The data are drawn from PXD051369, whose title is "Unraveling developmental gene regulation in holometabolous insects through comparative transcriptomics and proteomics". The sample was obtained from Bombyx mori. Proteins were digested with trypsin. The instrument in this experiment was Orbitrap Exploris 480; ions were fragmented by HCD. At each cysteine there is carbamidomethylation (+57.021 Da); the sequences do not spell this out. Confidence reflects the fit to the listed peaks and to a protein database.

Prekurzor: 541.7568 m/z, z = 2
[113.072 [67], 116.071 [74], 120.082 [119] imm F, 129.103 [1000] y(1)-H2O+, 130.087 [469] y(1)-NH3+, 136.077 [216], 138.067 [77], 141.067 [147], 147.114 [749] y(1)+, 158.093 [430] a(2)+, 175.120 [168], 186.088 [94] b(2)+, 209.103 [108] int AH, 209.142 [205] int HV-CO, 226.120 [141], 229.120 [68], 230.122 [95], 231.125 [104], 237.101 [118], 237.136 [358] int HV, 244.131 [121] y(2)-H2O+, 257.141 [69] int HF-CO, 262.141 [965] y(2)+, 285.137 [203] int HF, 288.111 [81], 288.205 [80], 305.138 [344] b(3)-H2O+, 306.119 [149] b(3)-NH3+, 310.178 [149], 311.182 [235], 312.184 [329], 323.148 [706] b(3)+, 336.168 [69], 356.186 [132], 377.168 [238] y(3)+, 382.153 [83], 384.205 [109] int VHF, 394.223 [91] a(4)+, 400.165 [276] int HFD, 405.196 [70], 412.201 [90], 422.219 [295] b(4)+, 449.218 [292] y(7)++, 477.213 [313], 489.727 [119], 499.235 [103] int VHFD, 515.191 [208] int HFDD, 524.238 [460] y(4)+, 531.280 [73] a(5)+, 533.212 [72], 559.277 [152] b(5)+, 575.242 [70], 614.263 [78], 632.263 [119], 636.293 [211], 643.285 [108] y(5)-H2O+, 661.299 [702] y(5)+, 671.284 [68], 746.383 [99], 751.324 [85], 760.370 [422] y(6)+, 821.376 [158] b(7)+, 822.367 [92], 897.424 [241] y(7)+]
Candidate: NAHVHFDDK, 0.99
Elemental formula: C47H67N15O15 | Calculated mass: 1081.4941 Da | Matched intensity: 72% | Bond coverage: 7 of 8 | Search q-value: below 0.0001 | Measured neutral mass: 1081.499 Da | Order taken from the database: N1-A2